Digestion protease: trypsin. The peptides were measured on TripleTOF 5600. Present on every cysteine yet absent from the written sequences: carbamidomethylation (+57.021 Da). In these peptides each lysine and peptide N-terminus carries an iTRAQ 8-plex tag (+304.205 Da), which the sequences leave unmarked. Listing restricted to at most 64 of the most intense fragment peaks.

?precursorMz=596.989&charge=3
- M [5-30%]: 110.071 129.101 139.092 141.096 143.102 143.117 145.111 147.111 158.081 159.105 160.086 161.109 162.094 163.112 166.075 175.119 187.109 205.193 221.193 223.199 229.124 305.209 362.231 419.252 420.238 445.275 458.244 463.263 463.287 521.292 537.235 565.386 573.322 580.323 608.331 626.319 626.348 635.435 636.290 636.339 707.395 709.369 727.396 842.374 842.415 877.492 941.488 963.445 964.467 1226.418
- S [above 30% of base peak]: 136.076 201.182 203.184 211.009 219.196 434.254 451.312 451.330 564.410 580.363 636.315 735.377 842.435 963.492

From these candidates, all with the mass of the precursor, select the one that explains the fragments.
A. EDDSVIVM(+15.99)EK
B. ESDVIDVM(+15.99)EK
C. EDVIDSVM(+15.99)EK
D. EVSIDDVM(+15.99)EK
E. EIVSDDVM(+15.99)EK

It's B: ESDVIDVM(+15.99)EK.

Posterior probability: 99%
Peaks accounted for:
| m/z | ion |
|---|---|
| 305.209 | whole tag |
| 434.254 | b(1) |
| 451.312 | y(1) |
| 521.292 | b(2) |
| 580.363 | y(2) |
| 626.319 | y(8)-17^2+ |
| 636.315 | b(3) |
| 727.396 | y(3) |
| 735.377 | b(4) |
| 877.492 | y(5)-64 |
| 941.488 | y(5) |
| 963.492 | b(6) |